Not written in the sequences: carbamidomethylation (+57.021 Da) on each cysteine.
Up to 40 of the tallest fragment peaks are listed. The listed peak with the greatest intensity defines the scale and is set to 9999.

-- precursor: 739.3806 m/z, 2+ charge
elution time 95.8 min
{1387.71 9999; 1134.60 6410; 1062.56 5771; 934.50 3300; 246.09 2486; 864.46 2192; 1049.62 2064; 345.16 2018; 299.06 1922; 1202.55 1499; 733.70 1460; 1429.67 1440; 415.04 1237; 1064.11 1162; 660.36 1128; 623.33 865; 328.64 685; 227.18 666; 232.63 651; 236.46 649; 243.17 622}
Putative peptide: MNVAGAAFANIDGVK
Assignment confidence: 90%
Alternative assignments: n/a
Modifications: none
Formula: C64H104N18O20S
Calculated mass: 1476.7395 Da
Precursor error: +4.8 ppm
Matched intensity: 28%
Peaks accounted for: 246.09 [b2] | 345.16 [b3] | 934.50 [y9] | 1062.56 [y11]

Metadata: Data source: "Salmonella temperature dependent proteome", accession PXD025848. Taxonomy: Salmonella enterica subsp. enterica serovar Typhimurium str. 14028S. Late-log cells lysed in 9.3 M urea; DTT reduction, iodoacetamide alkylation, LysC/trypsin digestion; nano-LC on PepMap C18 (50 cm, 180 min gradient) with Q Exactive Plus, data-dependent MS/MS, label-free quantification. Experimental condition: strain: 14028s (NCTC 12023); genotype: wild type; material: whole cell lysate; treatment: growth temperature 20 °C; medium: LB medium. Digestion enzyme: trypsin.